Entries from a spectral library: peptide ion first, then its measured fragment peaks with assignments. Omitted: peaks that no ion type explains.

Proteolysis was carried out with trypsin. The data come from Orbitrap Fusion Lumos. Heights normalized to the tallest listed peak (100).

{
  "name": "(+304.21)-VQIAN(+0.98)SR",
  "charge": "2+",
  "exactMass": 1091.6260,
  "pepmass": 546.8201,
  "mz_values": [244.1402, 245.1238, 262.1506, 305.2137, 359.1667, 360.1504, 376.2837, 377.1778, 404.2822, 431.1889, 448.2156, 532.3409, 617.4339, 645.4253, 716.4622, 831.4894],
  "intensity_values": [2, 4, 100, 4, 2, 3, 2, 7, 11, 2, 2, 12, 2, 8, 5, 23],
  "ann": ["y2-H2O", "y2-NH3", "y2", "intact tag", "y3-H2O", "y3-NH3", "a1", "y3", "b1", "y4-NH3", "y4", "b2", "a3", "b3", "b4", "b5"]
}
Certainty: 99%

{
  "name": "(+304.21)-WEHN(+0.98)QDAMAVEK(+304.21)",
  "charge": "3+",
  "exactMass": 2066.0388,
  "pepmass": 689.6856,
  "mz_values": [110.0713, 244.0919, 305.2147, 359.1187, 379.2032, 436.7147, 451.3198, 463.3004, 500.7460, 549.2528, 558.2574, 580.3621, 593.7766, 620.3370, 659.2955, 679.4333, 694.8140, 729.4045, 750.4679, 757.3983, 872.4215, 881.5070, 952.5406, 1067.5696],
  "intensity_values": [16, 6, 15, 8, 21, 26, 47, 7, 30, 27, 91, 50, 100, 46, 23, 43, 17, 8, 39, 38, 9, 17, 7, 6],
  "ann": ["imm. H", "int N(+0.98)Q", "intact tag", "int N(+0.98)QD", "b3^2+", "b4^2+", "y1", "a1", "b5^2+", "b6-H2O^2+", "b6^2+", "y2", "b7^2+", "b2", "b8^2+", "y3", "b9^2+", "a3", "y4", "b3", "b4", "y5", "y6", "y7"]
}
Certainty: 99%

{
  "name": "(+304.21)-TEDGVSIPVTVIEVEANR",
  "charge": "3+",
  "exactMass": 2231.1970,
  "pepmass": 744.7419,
  "mz_values": [280.1656, 298.1763, 305.2147, 360.1981, 489.2386, 588.3095, 650.3309, 707.3506, 717.3493, 806.4204, 830.4341, 875.4410, 893.4523, 929.5008, 988.5324, 1006.5347, 1030.5522, 1209.6431, 1226.6678, 1227.6738],
  "intensity_values": [23, 18, 25, 19, 17, 29, 28, 81, 29, 40, 48, 96, 59, 16, 17, 32, 66, 14, 92, 100],
  "ann": ["int SIP-H2O", "int SIP", "intact tag", "y3", "y4", "y5", "b3", "b4", "y6", "b5", "y7", "b6-H2O", "b6", "y8", "b7-H2O", "b7", "y9", "y11-NH3", "y11", "y11 13C"]
}
Certainty: 99%

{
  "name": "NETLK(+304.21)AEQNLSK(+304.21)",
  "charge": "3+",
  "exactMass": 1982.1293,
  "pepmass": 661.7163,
  "mz_values": [216.0975, 226.0818, 244.0922, 305.2135, 327.1299, 451.3200, 538.3517, 633.3905, 647.4401, 651.4366, 765.4806, 876.5098, 893.5369, 1090.6058],
  "intensity_values": [13, 15, 37, 38, 25, 45, 100, 15, 15, 30, 29, 12, 20, 10],
  "ann": ["a2", "b2-H2O", "b2", "intact tag", "b3-H2O", "y1", "y2", "int K(+304.21)AE", "int TLK(+304.21)", "y3", "y4", "y5-NH3", "y5", "b7"]
}
Certainty: 99%